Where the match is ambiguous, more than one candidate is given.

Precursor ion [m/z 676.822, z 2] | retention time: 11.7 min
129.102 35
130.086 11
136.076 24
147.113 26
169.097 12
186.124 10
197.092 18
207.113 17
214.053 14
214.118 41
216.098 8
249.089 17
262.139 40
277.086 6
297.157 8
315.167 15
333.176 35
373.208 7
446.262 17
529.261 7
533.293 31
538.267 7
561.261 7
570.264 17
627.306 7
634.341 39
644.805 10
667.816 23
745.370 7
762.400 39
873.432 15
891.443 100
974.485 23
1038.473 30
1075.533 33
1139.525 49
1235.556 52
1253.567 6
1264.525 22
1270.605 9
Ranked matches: {"VNTM[Oxidation]EQTSLADK": "99%"}
Formula: C54H93N15O23S
Bonds covered: 11 of 11
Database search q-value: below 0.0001
Protein's organism: Sordaria macrospora
Measured neutral mass: 1351.629 Da
Peptide ends: one end was not made by the enzyme
Residues the ladder does not order: none
Peak identities: 147.113 y1 | 262.139 y2 | 333.176 y3 | 446.262 y4 | 533.293 y5 | 634.341 y6 | 762.400 y7 | 891.443 y8 | 1038.473 y9 | 1139.525 y10 | 570.264 y10^2+ | 1253.567 y11 | 214.118 b2 | 315.167 b3 | 129.102 y1-H2O | 130.086 y1-NH3 | 745.370 y7-NH3 | 873.432 y8-H2O | 974.485 y9-CH4SO | 1075.533 y10-CH4SO | 538.267 y10-CH4SO^2+ | 561.261 y10-H2O^2+ | 1235.556 y11-H2O | 197.092 b2-NH3 | 297.157 b3-H2O | 186.124 a2 | 667.816 p-H2O^2+ | 216.098 int. NT | 249.089 int. TM[Oxidation] | 277.086 int. M[Oxidation]E | 373.208 int. TSLA

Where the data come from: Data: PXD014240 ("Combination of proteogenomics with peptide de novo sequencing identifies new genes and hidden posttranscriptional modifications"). Sample species: Sordaria macrospora. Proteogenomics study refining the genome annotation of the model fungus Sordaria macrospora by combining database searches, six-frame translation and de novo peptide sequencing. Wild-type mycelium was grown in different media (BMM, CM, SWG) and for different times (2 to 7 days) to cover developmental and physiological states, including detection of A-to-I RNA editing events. Recorded for this sample: strain: R19027 (wild type); genotype: wild type; genome: PRJNA391581; material: mycelium; time: 7 days; medium: BMM liquid medium; method: trypsin digestion, pH 8. For digestion, trypsin was used.